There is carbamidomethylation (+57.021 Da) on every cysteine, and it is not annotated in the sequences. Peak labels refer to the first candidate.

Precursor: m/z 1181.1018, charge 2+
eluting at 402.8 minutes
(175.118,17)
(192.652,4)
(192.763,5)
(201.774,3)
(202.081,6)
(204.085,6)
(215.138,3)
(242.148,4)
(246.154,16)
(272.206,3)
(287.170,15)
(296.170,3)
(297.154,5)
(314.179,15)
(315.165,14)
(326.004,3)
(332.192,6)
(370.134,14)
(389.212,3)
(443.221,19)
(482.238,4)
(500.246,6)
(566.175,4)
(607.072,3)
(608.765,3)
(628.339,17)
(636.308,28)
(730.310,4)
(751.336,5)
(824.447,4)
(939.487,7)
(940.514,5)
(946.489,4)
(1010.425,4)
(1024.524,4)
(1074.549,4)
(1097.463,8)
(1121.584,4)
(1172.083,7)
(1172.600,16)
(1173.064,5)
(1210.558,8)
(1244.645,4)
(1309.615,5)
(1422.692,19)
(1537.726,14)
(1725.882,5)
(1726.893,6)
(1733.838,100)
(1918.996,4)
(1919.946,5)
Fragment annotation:
175.12,y1 +R
246.15,y2 +A
636.31,y5 +NFE
751.34,y6 +D
1010.43,y8 +CV
1097.46,y9 +S
1210.56,y10 +L
1309.62,y11 +V
1422.69,y12 +L
1537.73,y13 +D
1733.84,y15 +PV
202.08,b3 +SGG
315.17,b4 +L
443.22,b5 +Q
500.25,b6 +G
628.34,b7 +K
824.45,b9 +PV
939.49,b10 +D
1725.88,b17
297.15,b4-18
482.24,b6-18
287.17,a4
1172.08,precursor-18^2+
242.15,int. LQ
314.18,int. QGK
1726.89,b17 iso1
Leading candidate: SGGLQGKPVDLVLSCVDNFEAR (very high)
Modifications: only the fixed ones
Theoretical neutral mass: 2360.1794 Da
Mass error: +4.1 ppm
Backbone bonds with an ion: 15 of 21
Protein match: Ubiquitin-like modifier-activating enzyme 5 (TRIADDRAFT_54467, B3RS43)
Position in protein: 163-184
Observed mass: 2360.189 Da
Order not shown by the fragments: S1-G3, P8-V9, C15-V16, N18-E20

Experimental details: Species sampled: Trichoplax sp. H2. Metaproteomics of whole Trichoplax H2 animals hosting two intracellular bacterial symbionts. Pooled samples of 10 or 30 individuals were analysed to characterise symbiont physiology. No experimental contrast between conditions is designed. The sample was digested using trypsin. Mass spectrometer Q Exactive, fragmentation HCD.